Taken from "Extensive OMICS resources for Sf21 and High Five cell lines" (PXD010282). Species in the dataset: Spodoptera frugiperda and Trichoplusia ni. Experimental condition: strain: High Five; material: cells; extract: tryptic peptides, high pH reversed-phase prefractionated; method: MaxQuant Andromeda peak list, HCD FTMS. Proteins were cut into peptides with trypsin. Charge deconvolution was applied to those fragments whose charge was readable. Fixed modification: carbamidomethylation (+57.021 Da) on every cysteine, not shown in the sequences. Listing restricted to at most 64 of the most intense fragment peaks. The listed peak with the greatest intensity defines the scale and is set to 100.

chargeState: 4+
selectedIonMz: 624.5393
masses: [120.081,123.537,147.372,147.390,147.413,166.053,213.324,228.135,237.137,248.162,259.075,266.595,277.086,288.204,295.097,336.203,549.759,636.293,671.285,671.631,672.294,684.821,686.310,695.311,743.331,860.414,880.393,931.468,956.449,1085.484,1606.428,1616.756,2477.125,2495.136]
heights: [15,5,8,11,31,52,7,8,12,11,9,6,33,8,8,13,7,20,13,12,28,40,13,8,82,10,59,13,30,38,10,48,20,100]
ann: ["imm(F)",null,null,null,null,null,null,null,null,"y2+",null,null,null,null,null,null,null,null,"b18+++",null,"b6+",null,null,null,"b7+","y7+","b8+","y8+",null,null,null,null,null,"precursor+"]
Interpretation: ERDEAAAHLASM[+15.9949]EHAFNDVHTK
Confidence: 90%
Mods: oxidation on M12
Error: -0.6 ppm
Matched intensity: 42%
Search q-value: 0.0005
Stretches of unproven order: E1-A6, L9-H14, F16-D18, V19-H20, T21-K22